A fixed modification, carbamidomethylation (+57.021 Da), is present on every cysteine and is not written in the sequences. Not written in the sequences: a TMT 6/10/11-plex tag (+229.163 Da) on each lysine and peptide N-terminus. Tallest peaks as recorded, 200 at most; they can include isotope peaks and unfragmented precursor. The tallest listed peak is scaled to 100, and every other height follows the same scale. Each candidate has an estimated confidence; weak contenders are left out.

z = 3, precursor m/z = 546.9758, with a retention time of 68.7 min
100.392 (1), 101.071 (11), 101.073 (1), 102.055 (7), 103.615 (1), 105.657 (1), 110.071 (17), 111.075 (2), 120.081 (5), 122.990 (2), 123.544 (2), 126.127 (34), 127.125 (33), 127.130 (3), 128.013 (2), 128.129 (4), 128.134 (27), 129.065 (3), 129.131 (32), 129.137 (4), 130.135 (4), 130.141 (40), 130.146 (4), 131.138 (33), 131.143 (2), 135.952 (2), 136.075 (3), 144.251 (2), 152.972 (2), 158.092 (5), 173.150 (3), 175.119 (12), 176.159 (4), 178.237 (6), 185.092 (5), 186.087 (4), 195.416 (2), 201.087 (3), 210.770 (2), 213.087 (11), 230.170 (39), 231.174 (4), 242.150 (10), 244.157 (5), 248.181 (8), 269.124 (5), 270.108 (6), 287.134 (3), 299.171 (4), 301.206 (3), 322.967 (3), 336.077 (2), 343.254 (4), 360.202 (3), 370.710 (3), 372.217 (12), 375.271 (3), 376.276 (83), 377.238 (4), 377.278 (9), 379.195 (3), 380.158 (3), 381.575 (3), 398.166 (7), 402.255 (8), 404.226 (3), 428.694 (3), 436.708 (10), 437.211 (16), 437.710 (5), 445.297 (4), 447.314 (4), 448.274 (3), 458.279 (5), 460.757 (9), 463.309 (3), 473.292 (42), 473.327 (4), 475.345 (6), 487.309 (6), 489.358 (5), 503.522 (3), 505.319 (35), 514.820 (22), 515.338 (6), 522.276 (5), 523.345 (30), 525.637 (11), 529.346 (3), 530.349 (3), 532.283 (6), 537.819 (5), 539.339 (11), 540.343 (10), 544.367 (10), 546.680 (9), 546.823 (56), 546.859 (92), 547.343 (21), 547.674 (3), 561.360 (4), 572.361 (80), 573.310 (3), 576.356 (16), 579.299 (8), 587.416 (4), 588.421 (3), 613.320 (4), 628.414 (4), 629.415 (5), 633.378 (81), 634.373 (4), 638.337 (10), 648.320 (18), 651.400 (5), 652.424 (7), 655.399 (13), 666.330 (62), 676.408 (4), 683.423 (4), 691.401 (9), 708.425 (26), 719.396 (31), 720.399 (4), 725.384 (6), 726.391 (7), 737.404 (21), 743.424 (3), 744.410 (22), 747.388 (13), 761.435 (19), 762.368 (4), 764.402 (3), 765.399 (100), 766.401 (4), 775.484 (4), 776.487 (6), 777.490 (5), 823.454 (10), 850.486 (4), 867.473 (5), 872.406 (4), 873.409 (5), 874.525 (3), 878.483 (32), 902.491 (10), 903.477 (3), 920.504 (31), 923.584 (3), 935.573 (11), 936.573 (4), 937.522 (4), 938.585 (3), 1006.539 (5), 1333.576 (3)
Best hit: YEGSVLQGAEK
Probability: 99%
Modifications: only the fixed ones
Chemical formula: C67[13C]8H121N15[15N]2O23
Calculated monoisotopic mass: 1637.9030 Da
Share of listed intensity explained: 49%
Cleavages seen: 9 of 10
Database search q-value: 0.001
Protein: Complement component C6 (C6, A0ABI7YTL9)
Organism: Felis catus
Neutral mass: 1637.906 Da
Order not fixed by the main ion series: Y1-E2
Peak identities: imm Q = 101.07, imm E = 102.06, reporter ion = 126.13, reporter ion = 127.13, reporter ion = 127.13, reporter ion = 128.13, reporter ion = 128.13, GA internal = 129.07, reporter ion = 129.13, reporter ion = 129.14, reporter ion = 130.14, reporter ion = 130.14, reporter ion = 130.15, reporter ion = 131.14, reporter ion = 131.14, imm Y = 136.08, QG-CO internal = 158.09, QG internal = 186.09, AE internal = 201.09, cleaved tag = 230.17, cleaved tag isotope = 231.17, LQ internal = 242.15, y2-H2O++ = 244.16, LQG internal = 299.17, y5-H2O++ = 372.22, y1 = 376.28, y1 isotope = 377.28, y2-H2O = 487.31, y2 = 505.32, b2 = 522.28, y3 = 576.36, b3 = 579.30, y4 = 633.38, a4 = 638.34, b4-H2O = 648.32, b4 = 666.33, a5 = 737.40, y5-H2O = 743.42, y5-NH3 = 744.41, b5-H2O = 747.39, y5 = 761.44, b5 = 765.40, b5 isotope = 766.40, a6 = 850.49, y6 = 874.53, b6 = 878.48, b7 = 1006.54

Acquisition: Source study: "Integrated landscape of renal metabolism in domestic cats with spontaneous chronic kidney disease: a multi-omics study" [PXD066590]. The sample was sourced from Felis catus. Sample details: material: kidney cortex. The enzyme used for digestion was trypsin. For these measurements the instrument was Orbitrap Fusion Lumos.